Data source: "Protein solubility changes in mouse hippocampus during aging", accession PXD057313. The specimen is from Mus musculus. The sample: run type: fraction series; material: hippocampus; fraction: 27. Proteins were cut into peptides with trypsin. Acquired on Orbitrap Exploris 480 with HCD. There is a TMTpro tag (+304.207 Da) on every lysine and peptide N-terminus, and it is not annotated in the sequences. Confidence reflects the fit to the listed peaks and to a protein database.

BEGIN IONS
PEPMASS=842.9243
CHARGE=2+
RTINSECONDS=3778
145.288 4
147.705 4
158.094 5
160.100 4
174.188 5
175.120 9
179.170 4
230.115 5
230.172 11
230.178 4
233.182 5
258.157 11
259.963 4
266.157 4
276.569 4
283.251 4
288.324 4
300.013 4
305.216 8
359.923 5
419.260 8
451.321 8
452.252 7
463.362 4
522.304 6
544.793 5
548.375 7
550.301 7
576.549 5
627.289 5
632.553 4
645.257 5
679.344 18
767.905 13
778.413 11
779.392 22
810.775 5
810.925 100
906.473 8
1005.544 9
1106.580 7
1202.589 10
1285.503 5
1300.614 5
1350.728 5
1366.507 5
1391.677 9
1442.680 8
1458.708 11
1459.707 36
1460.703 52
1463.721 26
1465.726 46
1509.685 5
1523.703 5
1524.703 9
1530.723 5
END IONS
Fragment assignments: 158.094 y1-NH3, 175.120 y1, 258.157 y2-CH4SO, 305.216 cleaved tag, 419.260 b1, 522.304 a2, 550.301 b2, 679.344 b3, 778.413 b4, 810.925 precursor-CH4SO 2+, 906.473 b5, 1005.544 b6, 1106.580 b7, 1202.589 y10-CH4SO
Likeliest peptide: NMEVQVTQEM[Oxidation]R (good, 90%)
Mods: oxidation on M10 | Chemical formula: C62[13C]7H118N18[15N]2O24S2 | Precursor error: +5.7 ppm | Share of listed intensity explained: 35% | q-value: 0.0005 | From protein: C-Jun-amino-terminal kinase-interacting protein 3 (Mapk8ip3, Q9ESN9) | Position in protein: 317-327 | Measured neutral mass: 1683.834 Da